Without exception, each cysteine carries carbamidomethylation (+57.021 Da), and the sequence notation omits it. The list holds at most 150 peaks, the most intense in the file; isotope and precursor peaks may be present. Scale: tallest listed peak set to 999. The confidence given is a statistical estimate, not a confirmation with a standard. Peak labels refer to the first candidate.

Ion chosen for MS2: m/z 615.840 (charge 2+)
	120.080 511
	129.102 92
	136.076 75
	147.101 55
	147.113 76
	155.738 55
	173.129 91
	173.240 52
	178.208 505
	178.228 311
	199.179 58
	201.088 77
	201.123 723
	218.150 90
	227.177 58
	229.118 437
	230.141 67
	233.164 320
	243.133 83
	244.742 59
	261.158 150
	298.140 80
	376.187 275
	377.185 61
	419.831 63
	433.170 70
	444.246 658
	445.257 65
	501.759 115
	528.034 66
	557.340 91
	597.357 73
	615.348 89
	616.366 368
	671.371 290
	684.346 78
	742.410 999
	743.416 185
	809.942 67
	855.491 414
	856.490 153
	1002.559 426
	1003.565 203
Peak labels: y1 +K = 147.113; y2 +A = 218.150; y4 +PE = 444.246; y6 +NL = 671.371; y7 +A = 742.410; y8 +L = 855.491; y9 +F = 1002.559; b2 +DI = 229.118; b3 +F = 376.187; y1-H2O = 129.102; a2 = 201.123; EA internal = 201.088; IF-CO internal = 233.164; IF internal = 261.158; PEA internal = 298.140; imm F = 120.080; y7 isotope = 743.416; y8 isotope = 856.490; y9 isotope = 1003.565
Peptide call: DIFLANLPEAK [firm]
Molecular formula: C57H91N13O17
Theoretical neutral mass: 1229.6656 Da
Explained intensity: 70%
Precursor neutral mass: 1229.665 Da
Order not fixed by the main ion series: D1-I2, N6-L7, P8-E9

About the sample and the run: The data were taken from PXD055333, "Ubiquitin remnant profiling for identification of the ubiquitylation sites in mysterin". This sample is of Homo sapiens origin. HEK293T lysates trypsin-digested; K-ε-GG ubiquitin remnant peptides enriched (PTMScan kit); EASY-nLC 1200 C18 120-min gradient; Orbitrap Fusion Lumos DDA, HCD 30%. Proteins were digested with trypsin. Run on Orbitrap Fusion Lumos, fragmented with HCD.